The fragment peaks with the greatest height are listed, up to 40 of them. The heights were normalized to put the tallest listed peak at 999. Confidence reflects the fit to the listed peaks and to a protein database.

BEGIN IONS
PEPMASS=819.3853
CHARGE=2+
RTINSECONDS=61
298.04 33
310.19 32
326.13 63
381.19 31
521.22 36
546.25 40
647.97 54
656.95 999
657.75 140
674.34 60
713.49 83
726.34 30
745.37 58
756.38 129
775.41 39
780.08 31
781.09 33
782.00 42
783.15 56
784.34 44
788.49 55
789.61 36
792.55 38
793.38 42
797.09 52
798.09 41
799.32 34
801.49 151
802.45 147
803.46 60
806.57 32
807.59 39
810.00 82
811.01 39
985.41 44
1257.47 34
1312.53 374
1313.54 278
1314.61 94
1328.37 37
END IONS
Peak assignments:
310.19,y2
381.19,y3
985.41,y8
1312.53,y11
656.95,y11++
713.49,y12++
326.13,b3
1257.47,b11
1328.37,b12
298.04,a3
810.00,precursor-H2O++
1313.54,y11 isotope
Best match: [+26.0157]-DALPTEEEQFAAYK
Reliability: very low, 35%
Could also be: none of these - medium, 65%
Observed mass: 1636.756 Da

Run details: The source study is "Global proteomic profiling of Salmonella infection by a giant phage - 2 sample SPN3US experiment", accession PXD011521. Cleavage enzyme: trypsin. Analysis was carried out on LTQ Orbitrap Velos. Fragments were measured at unit resolution, so match them within 0.5 m/z.